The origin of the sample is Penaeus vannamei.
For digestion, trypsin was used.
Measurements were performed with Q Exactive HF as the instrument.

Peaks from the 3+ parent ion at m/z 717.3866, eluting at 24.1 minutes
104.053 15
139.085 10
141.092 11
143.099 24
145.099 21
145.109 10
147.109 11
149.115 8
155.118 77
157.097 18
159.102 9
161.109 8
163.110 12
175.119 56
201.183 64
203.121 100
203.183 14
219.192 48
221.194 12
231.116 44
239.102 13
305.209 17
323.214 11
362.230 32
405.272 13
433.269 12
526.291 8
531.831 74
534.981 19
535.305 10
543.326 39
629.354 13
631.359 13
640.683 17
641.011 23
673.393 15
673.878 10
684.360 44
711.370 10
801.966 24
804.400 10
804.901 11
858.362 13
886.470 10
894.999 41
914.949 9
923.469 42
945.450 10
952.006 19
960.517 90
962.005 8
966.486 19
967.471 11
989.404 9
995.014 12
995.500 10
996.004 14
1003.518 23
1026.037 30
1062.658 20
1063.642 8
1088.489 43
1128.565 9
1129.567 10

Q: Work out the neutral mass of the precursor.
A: Take the m/z, subtract 1.00728, multiply what remains by 3, and you get 2149.138 Da.

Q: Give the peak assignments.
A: 104.053 -> immonium M; 175.119 -> y1; 203.121 -> a2; 231.116 -> b2; 531.831 -> y7++; 543.326 -> y5; 640.683 -> y15+++; 673.393 -> y10++; 684.360 -> y16+++; 801.966 -> y12++; 894.999 -> y14++; 923.469 -> b15-NH3++; 952.006 -> y15-NH3++; 960.517 -> y15++; 1026.037 -> y16++; 1062.658 -> y7; 1088.489 -> b10

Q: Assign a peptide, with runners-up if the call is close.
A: VMMGETRPADSK(+304.21)PGTIR (0.99)